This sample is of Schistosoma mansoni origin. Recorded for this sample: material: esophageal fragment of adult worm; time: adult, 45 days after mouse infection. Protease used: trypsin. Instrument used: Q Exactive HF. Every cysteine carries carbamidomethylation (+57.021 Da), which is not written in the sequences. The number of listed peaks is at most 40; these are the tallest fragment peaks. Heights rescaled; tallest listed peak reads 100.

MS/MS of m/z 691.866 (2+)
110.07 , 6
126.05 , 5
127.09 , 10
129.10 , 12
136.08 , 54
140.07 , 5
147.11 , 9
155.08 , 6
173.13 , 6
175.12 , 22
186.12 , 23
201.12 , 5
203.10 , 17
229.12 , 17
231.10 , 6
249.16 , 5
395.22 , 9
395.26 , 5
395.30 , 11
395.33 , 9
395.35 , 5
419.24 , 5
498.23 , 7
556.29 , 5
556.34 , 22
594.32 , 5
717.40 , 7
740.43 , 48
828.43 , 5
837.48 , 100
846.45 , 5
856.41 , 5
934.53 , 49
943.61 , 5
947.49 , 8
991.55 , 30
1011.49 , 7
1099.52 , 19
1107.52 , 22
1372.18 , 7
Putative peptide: LDYGPPPSPVNVK
Estimated probability: 0.99
Formula: C64H99N15O19 | Bond coverage: 7 of 12 | Species: Schistosoma mansoni | Precursor neutral mass: 1381.717 Da | Order not fixed by the main ion series: L1-D2, P7-S8, P9-V12
Annotated peaks: 147.11 [y1], 556.34 [y5], 740.43 [y7], 837.48 [y8], 419.24 [y8 2+], 934.53 [y9], 991.55 [y10], 229.12 [b2], 129.10 [y1-H2O], 201.12 [a2], 127.09 [int. GP-CO], 155.08 [int. GP], 594.32 [int. PSPVNV], 136.08 [Imm-Y]